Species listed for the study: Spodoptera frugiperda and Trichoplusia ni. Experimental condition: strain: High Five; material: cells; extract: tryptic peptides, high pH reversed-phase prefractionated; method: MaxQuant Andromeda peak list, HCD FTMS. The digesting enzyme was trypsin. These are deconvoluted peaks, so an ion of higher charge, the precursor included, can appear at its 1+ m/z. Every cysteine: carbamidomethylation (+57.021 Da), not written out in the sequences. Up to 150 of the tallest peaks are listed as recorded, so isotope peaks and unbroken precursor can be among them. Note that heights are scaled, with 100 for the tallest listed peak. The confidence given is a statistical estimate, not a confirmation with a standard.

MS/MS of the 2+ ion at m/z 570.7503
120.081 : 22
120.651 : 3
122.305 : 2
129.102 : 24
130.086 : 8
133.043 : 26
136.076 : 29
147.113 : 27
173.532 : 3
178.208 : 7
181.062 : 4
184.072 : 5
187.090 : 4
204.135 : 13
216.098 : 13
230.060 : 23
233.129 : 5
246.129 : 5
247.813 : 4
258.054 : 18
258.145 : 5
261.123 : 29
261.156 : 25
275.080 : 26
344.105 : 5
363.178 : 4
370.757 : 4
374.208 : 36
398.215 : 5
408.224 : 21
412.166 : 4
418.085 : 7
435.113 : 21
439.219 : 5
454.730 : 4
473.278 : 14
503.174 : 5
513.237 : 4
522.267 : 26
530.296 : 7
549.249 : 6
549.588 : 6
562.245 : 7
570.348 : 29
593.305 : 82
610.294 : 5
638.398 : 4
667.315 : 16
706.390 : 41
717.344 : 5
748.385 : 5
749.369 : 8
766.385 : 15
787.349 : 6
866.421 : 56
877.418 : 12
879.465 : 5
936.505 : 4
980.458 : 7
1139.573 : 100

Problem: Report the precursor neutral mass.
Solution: It is 1139.486 Da, since (m/z − 1.00728) × 2 gives that value.

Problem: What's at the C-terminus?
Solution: Lysine (K)

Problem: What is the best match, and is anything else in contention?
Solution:
1. CNCLANFGGK, probability 0.99

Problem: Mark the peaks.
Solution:
120.08,imm(F)
129.10,y_1-H2O
130.09,y_1-NH3
133.04,a_1
147.11,y_1
204.14,y_2
258.05,b_2-NH3
261.16,y_3
275.08,b_2
408.22,y_4
418.09,b_3-NH3
435.11,b_3
522.27,y_5
593.31,y_6
706.39,y_7
866.42,y_8
980.46,y_9

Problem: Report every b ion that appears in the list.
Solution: b2 and b3.

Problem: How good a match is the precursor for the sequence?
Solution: The error is +0.7 ppm relative to the theoretical m/z of 570.7499.

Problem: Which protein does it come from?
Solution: SFRICE_002914 (SFRICE_002914, A0A2H1W7S4, Spodoptera frugiperda), residues 379 to 388; it is shared, with other genes numbering 1.

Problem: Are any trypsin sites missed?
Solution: None were missed.